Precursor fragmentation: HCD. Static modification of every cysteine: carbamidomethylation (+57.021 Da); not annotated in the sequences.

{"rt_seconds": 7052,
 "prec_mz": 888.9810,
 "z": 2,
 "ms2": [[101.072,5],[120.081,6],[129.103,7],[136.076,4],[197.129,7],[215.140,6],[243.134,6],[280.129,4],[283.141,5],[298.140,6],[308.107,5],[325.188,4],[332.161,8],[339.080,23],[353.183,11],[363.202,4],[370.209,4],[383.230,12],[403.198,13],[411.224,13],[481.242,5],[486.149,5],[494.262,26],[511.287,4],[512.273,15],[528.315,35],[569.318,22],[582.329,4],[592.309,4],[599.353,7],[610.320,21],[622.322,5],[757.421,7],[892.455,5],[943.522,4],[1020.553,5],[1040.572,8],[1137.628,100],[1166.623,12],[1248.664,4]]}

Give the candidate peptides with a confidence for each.
(pyro)-QSVLTQPPSVSAAPGQKV
How sure: 99%
Could also be: nothing close

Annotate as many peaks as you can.
101.072 [imm. Q], 197.129 [int(LT-H2O)], 215.140 [int(LT)], 280.129 [b(3)-H2O], 283.141 [int(PGQ)], 298.140 [b(3)], 383.230 [a(4)], 411.224 [b(4)], 494.262 [b(5)-H2O], 511.287 [y(5)-NH3], 512.273 [b(5)], 528.315 [y(5)], 569.318 [y(12)^2+], 582.329 [y(6)-NH3], 599.353 [y(6)], 622.322 [b(6)-H2O], 757.421 [y(8)], 943.522 [y(10)], 1040.572 [y(11)], 1137.628 [y(12)], 1248.664 [y(13)-NH3]

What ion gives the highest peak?
Identity of m/z 1137.628: y(12) - the last 12 residues (PPSVSAAPGQKV), charge 1+.